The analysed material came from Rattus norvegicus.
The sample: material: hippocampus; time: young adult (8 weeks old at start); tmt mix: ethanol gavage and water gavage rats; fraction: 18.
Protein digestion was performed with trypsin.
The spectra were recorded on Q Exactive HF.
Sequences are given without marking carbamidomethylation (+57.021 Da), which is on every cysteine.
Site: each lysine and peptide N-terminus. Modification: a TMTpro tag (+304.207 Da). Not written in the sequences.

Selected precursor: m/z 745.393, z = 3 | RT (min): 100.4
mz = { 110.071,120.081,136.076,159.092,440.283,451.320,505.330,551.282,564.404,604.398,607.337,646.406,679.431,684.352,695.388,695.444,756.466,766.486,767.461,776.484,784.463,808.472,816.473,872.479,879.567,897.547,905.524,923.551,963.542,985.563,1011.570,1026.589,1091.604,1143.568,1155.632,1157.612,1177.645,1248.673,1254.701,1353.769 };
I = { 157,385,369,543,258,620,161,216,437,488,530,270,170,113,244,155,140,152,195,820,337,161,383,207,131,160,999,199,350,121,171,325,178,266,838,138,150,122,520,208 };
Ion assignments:
y5 695.388
y6 +L 808.472
y7 +P 905.524
y8 +W 1091.604
b2 +SI 505.330
b3 +V 604.398
b4 +Y 767.461
b7 +SCE 1143.568
imm(F) 120.081
imm(Y) 136.076
imm(W) 159.092
Candidates:
#1 SIVYSCEWPLYLRPF: 99%
Modifications: only the fixed ones; Calculated monoisotopic mass: 2233.1566 Da; Intensity explained: 32%; Bond coverage: 7 of 14; Species: Rattus norvegicus; Residues the ladder does not order: S1-I2, S5-E7, Y11-F15